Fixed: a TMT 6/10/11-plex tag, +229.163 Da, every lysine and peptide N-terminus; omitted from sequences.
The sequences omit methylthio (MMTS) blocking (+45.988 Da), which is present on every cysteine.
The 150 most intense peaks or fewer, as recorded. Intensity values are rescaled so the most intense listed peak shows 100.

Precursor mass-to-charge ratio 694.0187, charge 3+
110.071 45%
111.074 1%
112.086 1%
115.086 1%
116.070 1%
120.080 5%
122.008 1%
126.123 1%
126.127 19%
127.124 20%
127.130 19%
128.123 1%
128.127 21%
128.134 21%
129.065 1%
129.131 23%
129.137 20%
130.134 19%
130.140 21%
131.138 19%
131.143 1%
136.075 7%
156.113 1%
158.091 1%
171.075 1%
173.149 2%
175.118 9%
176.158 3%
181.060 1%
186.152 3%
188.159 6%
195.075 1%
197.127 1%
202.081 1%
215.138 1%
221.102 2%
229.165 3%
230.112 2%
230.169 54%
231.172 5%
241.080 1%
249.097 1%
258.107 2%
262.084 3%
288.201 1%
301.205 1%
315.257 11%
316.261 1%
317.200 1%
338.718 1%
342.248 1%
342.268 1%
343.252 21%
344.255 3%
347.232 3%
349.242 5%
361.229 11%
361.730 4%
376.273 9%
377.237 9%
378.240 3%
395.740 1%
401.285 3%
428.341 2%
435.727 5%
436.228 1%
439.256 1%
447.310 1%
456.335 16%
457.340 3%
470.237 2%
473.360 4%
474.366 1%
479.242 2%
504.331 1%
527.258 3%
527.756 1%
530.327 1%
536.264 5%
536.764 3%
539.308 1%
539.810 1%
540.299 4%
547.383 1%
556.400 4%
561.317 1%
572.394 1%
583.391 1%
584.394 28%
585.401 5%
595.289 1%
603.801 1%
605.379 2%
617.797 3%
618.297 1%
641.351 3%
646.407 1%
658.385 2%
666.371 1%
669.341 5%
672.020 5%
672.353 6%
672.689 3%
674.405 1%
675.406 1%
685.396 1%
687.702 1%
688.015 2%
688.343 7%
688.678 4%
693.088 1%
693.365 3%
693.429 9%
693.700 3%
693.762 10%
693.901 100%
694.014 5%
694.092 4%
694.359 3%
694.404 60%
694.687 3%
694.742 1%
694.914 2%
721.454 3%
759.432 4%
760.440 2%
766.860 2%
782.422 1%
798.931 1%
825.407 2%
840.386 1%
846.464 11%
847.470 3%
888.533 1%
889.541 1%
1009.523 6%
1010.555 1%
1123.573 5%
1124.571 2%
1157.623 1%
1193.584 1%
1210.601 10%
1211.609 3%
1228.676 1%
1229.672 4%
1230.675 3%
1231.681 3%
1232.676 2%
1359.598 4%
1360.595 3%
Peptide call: IIQHCSNYSTQELLR
Match confidence: firm
Modifications: only the fixed ones
Molecular formula: C86[13C]4H147N24[15N]O27S2
Explained intensity: 62%
Bonds covered: 14 of 14
Peak annotations: 230.169 (intact tag), 110.071 (H immonium), 584.394 (b3), 129.131 (reporter ion), 343.252 (b1), 128.127 (reporter ion), 128.134 (reporter ion), 130.140 (reporter ion), 129.137 (reporter ion), 127.124 (reporter ion), 130.134 (reporter ion), 131.138 (reporter ion), 127.130 (reporter ion), 126.127 (reporter ion), 456.335 (b2), 315.257 (a1), 846.464 (y7), 361.229 (b4²⁺), 1210.601 (y10), 175.118 (y1), 136.075 (Y immonium), 688.343 (prec-NH3³⁺), 1009.523 (y8), 694.014 (prec³⁺), 231.172 (intact tag 13C), 585.401 (b3 13C), 536.264 (b7²⁺), 1123.573 (y9), 435.727 (b5²⁺), 688.678 (prec-NH3³⁺ 13C), 759.432 (y6), 556.400 (a3), 1359.598 (y11), 361.730 (b4²⁺ 13C), 1211.609 (y10 13C), 401.285 (y3), 721.454 (b4), 1360.595 (y11 13C), 527.258 (b7-H2O²⁺), 847.470 (y7 13C), 344.255 (b1 13C), 617.797 (b8²⁺), 536.764 (b7²⁺ 13C), 457.340 (b2 13C), 658.385 (y5), 230.112 (internal-TQ), 1124.571 (y9 13C), 428.341 (a2), 258.107 (internal-QE), 766.860 (b11-H2O²⁺), 470.237 (b6-H2O²⁺), 688.015 (prec-H2O³⁺), 479.242 (b6²⁺), 760.440 (y6 13C), 112.086 (R-NH3 immonium), 436.228 (b5²⁺ 13C), 111.074 (H immonium 13C), 1193.584 (y10-NH3), 158.091 (y1-NH3), 202.081 (internal-SN), 618.297 (b8²⁺ 13C), 530.327 (y4), 128.123 (reporter ion), 126.123 (reporter ion), 316.261 (a1 13C), 527.756 (b7-H2O²⁺ 13C), 840.386 (b12²⁺), 288.201 (y2), 131.143 (reporter ion)

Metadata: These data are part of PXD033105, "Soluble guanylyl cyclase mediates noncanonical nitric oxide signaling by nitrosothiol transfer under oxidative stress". The study's record names Mus musculus and Rattus norvegicus. The protein sample was treated with trypsin for digestion. Analysis was carried out on Q Exactive HF.